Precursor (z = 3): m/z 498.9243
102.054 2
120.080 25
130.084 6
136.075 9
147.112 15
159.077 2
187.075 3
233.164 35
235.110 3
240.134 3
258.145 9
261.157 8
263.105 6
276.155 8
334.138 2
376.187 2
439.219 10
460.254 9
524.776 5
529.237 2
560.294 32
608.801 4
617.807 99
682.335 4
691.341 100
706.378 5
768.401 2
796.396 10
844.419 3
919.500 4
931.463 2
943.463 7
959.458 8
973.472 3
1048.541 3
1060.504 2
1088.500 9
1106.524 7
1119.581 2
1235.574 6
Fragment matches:
102.054: Imm-E
120.080: Imm-F
130.084: y_1-NH3
136.075: Imm-Y
147.112: y_1
233.164: a_2
235.110: internal FD-CO
258.145: y_2-H2O
261.157: b_2
263.105: internal FD
276.155: y_2
334.138: internal FDA
376.187: b_3
439.219: y_3
460.254: y_8(2+)
524.776: y_9(2+)
560.294: y_10(2+)
608.801: y_11-H2O(2+)
617.807: y_11(2+)
682.335: y_12-H2O(2+)
691.341: y_12(2+)
706.378: y_6
919.500: y_8
1048.541: y_9
1119.581: y_10
Shortlist: {"IFDAEGRPAVYEK": "99%"}
Modifications: none
Chemical formula: C68H103N17O21
Theoretical neutral mass: 1493.7514 Da
Intensity explained: 86%
Bonds covered: 9 of 12
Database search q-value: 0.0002
Neutral mass: 1493.751 Da

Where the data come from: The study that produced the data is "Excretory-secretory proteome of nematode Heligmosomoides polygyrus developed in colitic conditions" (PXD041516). Taxon: Heligmosomoides polygyrus bakeri. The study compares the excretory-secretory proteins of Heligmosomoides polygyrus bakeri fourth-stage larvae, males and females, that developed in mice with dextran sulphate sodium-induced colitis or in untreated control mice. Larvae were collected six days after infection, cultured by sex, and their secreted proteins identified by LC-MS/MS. Proteins were cut into peptides with trypsin. Instrument used: LTQ Orbitrap Elite.